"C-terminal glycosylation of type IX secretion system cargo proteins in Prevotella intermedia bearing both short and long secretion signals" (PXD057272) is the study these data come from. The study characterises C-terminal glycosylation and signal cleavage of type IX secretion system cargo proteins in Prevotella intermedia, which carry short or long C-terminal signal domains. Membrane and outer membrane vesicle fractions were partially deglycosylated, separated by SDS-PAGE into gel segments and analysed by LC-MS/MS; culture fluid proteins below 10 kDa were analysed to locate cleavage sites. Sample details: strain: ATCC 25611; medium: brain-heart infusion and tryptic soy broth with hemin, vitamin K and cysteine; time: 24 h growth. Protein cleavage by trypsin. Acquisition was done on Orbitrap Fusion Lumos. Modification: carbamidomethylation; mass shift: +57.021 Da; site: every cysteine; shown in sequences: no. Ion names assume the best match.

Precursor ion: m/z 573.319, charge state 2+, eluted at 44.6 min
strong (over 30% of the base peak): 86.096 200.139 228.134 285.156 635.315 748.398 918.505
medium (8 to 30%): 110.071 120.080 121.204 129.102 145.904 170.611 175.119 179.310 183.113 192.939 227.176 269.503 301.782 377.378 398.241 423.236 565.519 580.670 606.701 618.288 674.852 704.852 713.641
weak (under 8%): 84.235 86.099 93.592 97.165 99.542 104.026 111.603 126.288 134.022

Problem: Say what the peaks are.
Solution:
| m/z | ion |
|---|---|
| 175.119 | y1 |
| 423.236 | y3 |
| 635.315 | y5 |
| 748.398 | y6 |
| 918.505 | y8 |
| 228.134 | b2 |
| 285.156 | b3 |
| 398.241 | b4 |
| 618.288 | y5-NH3 |
| 200.139 | a2 |
| 227.176 | int. II |
| 86.096 | L/I immonium |
| 120.080 | F immonium |

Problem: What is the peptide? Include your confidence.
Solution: NLGIIPDTFR (99%)

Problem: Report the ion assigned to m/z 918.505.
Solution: Ion y8 is the peak at m/z 918.505: the last 8 residues (GIIPDTFR), charge 1+.

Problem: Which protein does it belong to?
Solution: UDP-N-acetylglucosamine 1-carboxyvinyltransferase (murA, A0A2G9IGI1), residues 265 to 274.

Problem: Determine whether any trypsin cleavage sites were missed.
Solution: The peptide contains none.

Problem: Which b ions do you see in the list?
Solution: b2, b3 and b4.